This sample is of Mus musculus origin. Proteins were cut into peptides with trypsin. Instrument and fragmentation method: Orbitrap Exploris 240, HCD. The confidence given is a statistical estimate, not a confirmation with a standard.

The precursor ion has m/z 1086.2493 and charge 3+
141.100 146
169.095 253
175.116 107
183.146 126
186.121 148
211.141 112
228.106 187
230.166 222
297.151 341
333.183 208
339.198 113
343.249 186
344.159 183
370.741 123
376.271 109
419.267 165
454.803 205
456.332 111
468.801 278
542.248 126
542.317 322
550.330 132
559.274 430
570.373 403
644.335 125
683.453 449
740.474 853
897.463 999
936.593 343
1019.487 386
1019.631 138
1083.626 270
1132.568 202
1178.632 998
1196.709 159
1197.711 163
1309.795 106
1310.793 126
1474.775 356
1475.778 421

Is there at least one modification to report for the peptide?
Yes. To report: a TMT 6/10/11-plex tag on the N-terminus and oxidation on M8.

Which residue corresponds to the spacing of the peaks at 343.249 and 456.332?
The match is leucine or isoleucine (L/I): gap 113.083, residue mass 113.084.

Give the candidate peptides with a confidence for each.
[TMT6plex]-IINLGPVM[Oxidation]LISEEQPAQPALPIQPEGTR (99%)

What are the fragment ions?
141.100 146 int PA-CO
169.095 253 int PA
175.116 107 y1
183.146 126 int LP-CO
186.121 148 n/a
211.141 112 int LP
228.106 187 n/a
230.166 222 intact tag
297.151 341 int QPA
333.183 208 y3
339.198 113 int PIQ
343.249 186 b1
344.159 183 int PVM[Oxidation]
370.741 123 n/a
376.271 109 n/a
419.267 165 n/a
454.803 205 n/a
456.332 111 b2
468.801 278 n/a
542.248 126 y5-NH3
542.317 322 n/a
550.330 132 n/a
559.274 430 y5
570.373 403 b3
644.335 125 n/a
683.453 449 b4
740.474 853 b5
897.463 999 y8
936.593 343 b7
1019.487 386 n/a
1019.631 138 b8-CH4SO
1083.626 270 b8
1132.568 202 n/a
1178.632 998 y11
1196.709 159 b9
1197.711 163 b9 13C
1309.795 106 b10
1310.793 126 b10 13C
1474.775 356 y14
1475.778 421 y14 13C

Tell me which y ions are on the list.
y1, y3, y5, y8, y11 and y14.

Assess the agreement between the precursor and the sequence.
Theoretical m/z = 1086.2653, thus error = -14.7 ppm.

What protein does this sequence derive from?
Type 2 phosphatidylinositol 4,5-bisphosphate 4-phosphatase (Pip4p2, Q9CZX7), residues 124 to 151.

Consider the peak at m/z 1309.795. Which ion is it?
The ion at m/z 1309.795 is b10, corresponding to the first 10 residues (IINLGPVMLI), charge 1+.